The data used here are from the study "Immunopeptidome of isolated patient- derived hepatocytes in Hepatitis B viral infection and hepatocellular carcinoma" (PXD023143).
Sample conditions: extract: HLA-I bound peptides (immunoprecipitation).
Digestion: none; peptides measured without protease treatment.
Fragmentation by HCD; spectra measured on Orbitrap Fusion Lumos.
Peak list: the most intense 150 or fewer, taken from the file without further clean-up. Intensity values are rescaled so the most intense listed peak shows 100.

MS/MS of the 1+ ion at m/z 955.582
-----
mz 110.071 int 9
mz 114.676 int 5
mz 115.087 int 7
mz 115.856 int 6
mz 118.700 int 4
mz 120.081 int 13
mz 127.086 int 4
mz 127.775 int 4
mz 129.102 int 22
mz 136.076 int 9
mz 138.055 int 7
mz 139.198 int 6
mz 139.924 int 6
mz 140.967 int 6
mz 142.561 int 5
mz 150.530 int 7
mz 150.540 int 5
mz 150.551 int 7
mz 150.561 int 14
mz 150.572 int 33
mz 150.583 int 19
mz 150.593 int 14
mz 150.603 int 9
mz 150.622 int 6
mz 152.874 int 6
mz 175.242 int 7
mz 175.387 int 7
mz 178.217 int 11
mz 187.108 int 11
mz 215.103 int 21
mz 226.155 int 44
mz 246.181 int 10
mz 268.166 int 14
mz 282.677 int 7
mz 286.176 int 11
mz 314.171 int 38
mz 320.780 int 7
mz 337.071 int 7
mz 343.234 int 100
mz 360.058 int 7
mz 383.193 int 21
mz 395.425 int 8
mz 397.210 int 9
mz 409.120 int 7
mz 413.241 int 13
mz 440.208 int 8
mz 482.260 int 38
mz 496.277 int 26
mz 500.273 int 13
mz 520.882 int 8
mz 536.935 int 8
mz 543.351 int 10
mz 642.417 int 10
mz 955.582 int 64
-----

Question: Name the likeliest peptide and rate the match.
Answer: DVVVSLPKV
ID confidence: 99%
Other possibilities: none

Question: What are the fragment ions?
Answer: 187.108 is a2+, 215.103 is b2+, 246.181 is y2+, 286.176 is a3+, 314.171 is b3+, 343.234 is y3+, 413.241 is b4+, 482.260 is b5-H2O+, 500.273 is b5+, 543.351 is y5+, 642.417 is y6+, 955.582 is p+

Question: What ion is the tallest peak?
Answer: m/z: 343.234 | Ion: y3+ | Description: the last 3 residues (PKV), charge 1+

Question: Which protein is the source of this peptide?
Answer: Neuroblast differentiation-associated protein AHNAK (AHNAK, Q09666), residues 3688 to 3696.